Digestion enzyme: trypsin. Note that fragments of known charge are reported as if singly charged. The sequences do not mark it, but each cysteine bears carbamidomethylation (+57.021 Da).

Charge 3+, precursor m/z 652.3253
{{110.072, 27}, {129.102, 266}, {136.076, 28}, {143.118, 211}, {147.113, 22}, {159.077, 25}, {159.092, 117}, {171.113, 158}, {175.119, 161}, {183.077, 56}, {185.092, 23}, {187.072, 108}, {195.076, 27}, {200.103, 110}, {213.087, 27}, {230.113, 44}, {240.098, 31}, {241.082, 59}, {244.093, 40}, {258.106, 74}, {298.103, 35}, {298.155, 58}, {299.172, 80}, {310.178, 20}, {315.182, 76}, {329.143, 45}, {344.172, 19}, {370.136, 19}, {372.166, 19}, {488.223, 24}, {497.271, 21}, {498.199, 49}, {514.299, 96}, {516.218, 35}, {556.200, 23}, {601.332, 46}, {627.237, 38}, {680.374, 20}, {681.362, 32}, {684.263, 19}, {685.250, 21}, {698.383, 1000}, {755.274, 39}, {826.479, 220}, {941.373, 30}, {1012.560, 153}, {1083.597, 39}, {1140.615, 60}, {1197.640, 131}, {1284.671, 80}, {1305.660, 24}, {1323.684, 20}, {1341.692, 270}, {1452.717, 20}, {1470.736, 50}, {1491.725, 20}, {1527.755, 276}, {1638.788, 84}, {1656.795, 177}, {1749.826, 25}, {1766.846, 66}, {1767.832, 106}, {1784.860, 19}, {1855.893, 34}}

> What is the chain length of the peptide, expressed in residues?
19 amino acid residues.

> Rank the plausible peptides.
VAQEGEGSGGAWKPSPLER, very strong

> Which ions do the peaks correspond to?
- 143.118: a2+
- 159.077: internal EG-CO
- 159.092: imm W
- 171.113: b2+
- 175.119: y1+
- 185.092: internal PS
- 187.072: internal EG
- 200.103: internal AQ
- 244.093: internal GEG
- 299.172: b3+
- 315.182: internal WK
- 372.166: internal GGAW
- 497.271: y4-NH3+
- 514.299: y4+
- 601.332: y5+
- 680.374: y6-H2O+
- 681.362: y6-NH3+
- 698.383: y6+
- 826.479: y7+
- 1012.560: y8+
- 1083.597: y9+
- 1140.615: y10+
- 1197.640: y11+
- 1284.671: y12+
- 1323.684: y13-H2O+
- 1341.692: y13+
- 1452.717: y14-H2O+
- 1470.736: y14+
- 1527.755: y15+
- 1638.788: y16-H2O+
- 1656.795: y16+
- 1766.846: y17-H2O+
- 1767.832: y17-NH3+
- 1784.860: y17+
- 1855.893: y18+

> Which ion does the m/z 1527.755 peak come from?
The peak at m/z 1527.755 belongs to y15+, i.e. the last 15 residues (GEGSGGAWKPSPLER), charge 1+.

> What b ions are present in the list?
b2 and b3.

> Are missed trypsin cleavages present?
Missed sites: 0.